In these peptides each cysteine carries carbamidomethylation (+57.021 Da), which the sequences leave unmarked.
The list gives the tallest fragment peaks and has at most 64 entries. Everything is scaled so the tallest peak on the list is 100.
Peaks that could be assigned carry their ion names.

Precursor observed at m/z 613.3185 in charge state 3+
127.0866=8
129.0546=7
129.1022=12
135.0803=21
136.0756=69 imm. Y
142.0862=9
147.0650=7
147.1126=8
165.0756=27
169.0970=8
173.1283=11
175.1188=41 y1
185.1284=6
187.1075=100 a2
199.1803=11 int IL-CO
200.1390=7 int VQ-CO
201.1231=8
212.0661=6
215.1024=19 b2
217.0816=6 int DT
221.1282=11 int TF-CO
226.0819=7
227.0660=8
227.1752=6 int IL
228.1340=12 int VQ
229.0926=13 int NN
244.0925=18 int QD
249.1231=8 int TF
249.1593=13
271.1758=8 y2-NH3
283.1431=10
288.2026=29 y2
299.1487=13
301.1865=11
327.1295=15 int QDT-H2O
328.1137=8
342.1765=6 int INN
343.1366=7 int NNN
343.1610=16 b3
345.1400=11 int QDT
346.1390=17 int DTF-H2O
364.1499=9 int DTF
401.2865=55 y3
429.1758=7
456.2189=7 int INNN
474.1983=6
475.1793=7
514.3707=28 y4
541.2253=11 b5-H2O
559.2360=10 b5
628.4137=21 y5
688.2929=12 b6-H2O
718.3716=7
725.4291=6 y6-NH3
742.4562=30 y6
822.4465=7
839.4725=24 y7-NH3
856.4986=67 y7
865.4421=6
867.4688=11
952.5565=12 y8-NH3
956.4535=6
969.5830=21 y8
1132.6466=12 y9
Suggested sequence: DVQDTFYINNNILLR, firm, 99%
Formula: C82H128N22O26; Calculated mass: 1836.9370 Da; Cleavages seen: 12 of 14; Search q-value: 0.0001; Source protein: Phenylalanine--tRNA ligase alpha subunit (pheS, A3DBX6); Protein positions: 154-168; Species: Acetivibrio thermocellus; Observed mass: 1836.934 Da

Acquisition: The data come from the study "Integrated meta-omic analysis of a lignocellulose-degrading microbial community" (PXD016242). Sample details: organism: SEM1b microbial consortium (Ruminiclostridium thermocellum, Coprothermobacter proteolyticus, Methanothermobacter thermautotrophicus and others); material: cells from culture; medium: spruce cellulose medium; time: 13 h. Protein digestion was performed with trypsin. Fragment spectra were generated by HCD and measured on Q Exactive.